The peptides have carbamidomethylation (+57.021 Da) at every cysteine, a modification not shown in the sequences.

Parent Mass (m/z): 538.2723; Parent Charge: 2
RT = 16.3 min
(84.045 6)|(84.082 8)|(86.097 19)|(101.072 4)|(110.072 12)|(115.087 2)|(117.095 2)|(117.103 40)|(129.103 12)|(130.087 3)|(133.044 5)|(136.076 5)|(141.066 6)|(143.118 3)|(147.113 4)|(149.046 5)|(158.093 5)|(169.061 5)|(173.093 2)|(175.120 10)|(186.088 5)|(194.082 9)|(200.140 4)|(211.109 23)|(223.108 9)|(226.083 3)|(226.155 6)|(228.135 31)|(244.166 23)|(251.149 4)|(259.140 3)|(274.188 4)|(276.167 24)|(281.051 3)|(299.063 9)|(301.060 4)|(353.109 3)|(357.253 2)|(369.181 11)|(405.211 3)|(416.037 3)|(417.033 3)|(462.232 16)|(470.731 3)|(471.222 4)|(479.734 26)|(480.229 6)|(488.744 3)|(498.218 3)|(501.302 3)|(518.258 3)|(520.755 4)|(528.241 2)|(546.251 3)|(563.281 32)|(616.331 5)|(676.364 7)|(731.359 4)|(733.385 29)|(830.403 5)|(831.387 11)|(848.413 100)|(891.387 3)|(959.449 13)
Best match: VQDGITGETR (99%)
Formula: C43H74N14O18
Calculated monoisotopic mass: 1074.5306 Da
Precursor error: -0.5 ppm
Explained intensity: 61%
Backbone bonds with an ion: 9 of 9
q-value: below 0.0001
From protein: Protein kinase domain-containing protein (FUG_LOCUS122030, A0A2H3HJG0)
Protein positions: 22-31
Measured neutral mass: 1074.530 Da
Order taken from the database: none
Assignments:
  84.045 imm(E-H2O)
  86.097 imm(L/I)
  101.072 imm(Q)
  158.093 y1-NH3
  175.120 y1
  200.140 a2
  211.109 b2-NH3
  228.135 b2
  259.140 y2-NH3
  276.167 y2
  405.211 y3
  462.232 y4
  479.734 y9-H2O²⁺
  480.229 y9-NH3²⁺
  488.744 y9²⁺
  546.251 y5-NH3
  563.281 y5
  676.364 y6
  733.385 y7
  830.403 y8-H2O
  831.387 y8-NH3
  848.413 y8
  959.449 y9-NH3

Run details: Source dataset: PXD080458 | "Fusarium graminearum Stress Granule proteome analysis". Organism of origin: Fusarium graminearum. Experimental condition: extract: stress granule-enriched fraction. enzyme=trypsin. Analysis was carried out on Q Exactive.